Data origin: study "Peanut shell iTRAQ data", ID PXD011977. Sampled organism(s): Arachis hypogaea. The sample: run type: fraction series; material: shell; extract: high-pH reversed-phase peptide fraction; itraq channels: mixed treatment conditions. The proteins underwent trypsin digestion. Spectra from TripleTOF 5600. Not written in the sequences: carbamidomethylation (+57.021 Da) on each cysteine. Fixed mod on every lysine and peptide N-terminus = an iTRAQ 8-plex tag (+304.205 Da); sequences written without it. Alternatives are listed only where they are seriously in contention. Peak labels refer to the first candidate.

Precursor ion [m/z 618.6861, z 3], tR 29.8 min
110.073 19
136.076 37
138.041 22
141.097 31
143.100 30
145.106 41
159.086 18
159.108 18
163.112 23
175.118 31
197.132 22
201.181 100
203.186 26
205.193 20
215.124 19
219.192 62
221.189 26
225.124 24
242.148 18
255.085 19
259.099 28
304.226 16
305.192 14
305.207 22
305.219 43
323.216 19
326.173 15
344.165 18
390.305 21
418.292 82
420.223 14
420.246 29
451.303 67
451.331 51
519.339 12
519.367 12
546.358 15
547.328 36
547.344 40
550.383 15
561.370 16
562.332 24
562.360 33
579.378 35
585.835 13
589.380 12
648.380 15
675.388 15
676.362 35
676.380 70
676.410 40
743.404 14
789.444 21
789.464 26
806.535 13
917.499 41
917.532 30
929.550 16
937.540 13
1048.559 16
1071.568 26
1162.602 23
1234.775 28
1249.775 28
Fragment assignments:
m/z 418.292: b_1
m/z 676.380: b_3
m/z 547.344: b_2
m/z 579.378: y_2
m/z 562.360: y_2-NH3
m/z 917.532: b_5
m/z 789.464: b_4
m/z 1162.602: b_7
m/z 390.305: a_1
m/z 1048.559: b_6
m/z 648.380: a_3
m/z 937.540: y_5
m/z 519.339: a_2
Likeliest peptide: IEELQMNLQK
Match probability: 99%
Modified residues: only the fixed ones | Calculated monoisotopic mass: 1853.0542 Da | Cleavages seen: 8 of 9 | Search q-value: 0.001 | Observed mass: 1853.036 Da